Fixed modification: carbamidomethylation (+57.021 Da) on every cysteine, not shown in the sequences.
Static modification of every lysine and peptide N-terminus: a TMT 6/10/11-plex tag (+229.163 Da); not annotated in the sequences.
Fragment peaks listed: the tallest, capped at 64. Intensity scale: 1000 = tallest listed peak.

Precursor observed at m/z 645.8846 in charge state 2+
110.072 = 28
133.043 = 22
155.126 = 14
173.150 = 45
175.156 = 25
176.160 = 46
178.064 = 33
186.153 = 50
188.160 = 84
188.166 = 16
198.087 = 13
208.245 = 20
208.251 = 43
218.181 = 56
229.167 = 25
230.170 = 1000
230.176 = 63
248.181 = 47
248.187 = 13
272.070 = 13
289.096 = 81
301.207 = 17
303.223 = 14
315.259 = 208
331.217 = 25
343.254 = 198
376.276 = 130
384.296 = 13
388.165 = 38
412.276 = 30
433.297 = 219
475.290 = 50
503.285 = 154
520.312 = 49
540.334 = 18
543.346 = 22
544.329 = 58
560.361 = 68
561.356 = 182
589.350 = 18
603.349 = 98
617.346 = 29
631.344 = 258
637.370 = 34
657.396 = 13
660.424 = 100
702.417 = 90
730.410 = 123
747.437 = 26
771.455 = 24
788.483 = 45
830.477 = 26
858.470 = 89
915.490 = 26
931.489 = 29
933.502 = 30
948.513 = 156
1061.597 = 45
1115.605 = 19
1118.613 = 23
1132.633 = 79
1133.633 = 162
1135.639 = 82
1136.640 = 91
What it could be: {"ICQVQGK": "99%"}
Modified residues: only the fixed ones | Calculated monoisotopic mass: 1289.7531 Da | Mass error: +1.2 ppm | Share of listed intensity explained: 70% | Bond coverage: 6 of 6 | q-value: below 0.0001 | Observed mass: 1289.755 Da | Order not shown by the fragments: none
Marked peaks: 133.04: Imm-C(cam), 230.17: intact tag, 289.10: int CQ, 315.26: a1, 343.25: b1, 376.28: y1, 388.17: int CQV, 433.30: y2, 475.29: a2, 503.29: b2, 543.35: y3-H2O, 544.33: y3-NH3, 561.36: y3, 603.35: a3, 631.34: b3, 637.37: prec-NH3²⁺, 660.42: y4, 702.42: a4, 730.41: b4, 771.46: y5-NH3, 788.48: y5, 830.48: a5, 858.47: b5, 915.49: b6, 931.49: y6-NH3, 948.51: y6

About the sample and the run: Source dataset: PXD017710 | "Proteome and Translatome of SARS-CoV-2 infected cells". organism=Homo sapiens. Sample conditions: run type: fraction series; material: cells; fraction: 6. Protease for the digest: trypsin. The instrument was Q Exactive HF, and the fragmentation method was HCD.